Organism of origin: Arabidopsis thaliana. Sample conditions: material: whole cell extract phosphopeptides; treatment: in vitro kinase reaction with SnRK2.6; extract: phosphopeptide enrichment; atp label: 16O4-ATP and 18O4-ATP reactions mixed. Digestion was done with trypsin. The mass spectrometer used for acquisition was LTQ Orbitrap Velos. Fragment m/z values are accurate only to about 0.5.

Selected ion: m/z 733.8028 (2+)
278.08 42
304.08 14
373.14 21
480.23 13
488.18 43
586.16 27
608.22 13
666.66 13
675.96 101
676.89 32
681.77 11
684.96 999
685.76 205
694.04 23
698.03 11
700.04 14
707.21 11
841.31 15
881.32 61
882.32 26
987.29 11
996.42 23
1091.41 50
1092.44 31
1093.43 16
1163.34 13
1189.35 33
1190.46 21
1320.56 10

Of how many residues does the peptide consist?
Residue count: 12.

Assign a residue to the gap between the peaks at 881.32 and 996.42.
They sit 115.10 apart, and that matches aspartate (D) (residue mass 115.03).

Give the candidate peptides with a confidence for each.
1. RFS(ph)DSSVQSDMK (prob. 0.99)

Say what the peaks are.
y2+ +MK 278.08 | y4+ +SD 480.23 | y5+ +Q 608.22 | y8+ +SSV 881.32 | y9+ +D 996.42 | b2+ +RF 304.08 | b4+ +S(ph)D 586.16 | b8+ 987.29 | b10+ +SD 1189.35 | b3-H3PO4+ 373.14 | b4-H3PO4+ 488.18 | b10-H3PO4+ 1091.41 | parent-H3PO4++ 684.96 | y8+ 13C 882.32 | b10-H3PO4+ 13C 1092.44 | b10+ 13C 1190.46

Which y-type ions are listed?
y2, y4, y5, y8 and y9.

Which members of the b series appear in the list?
b2, b4, b8 and b10.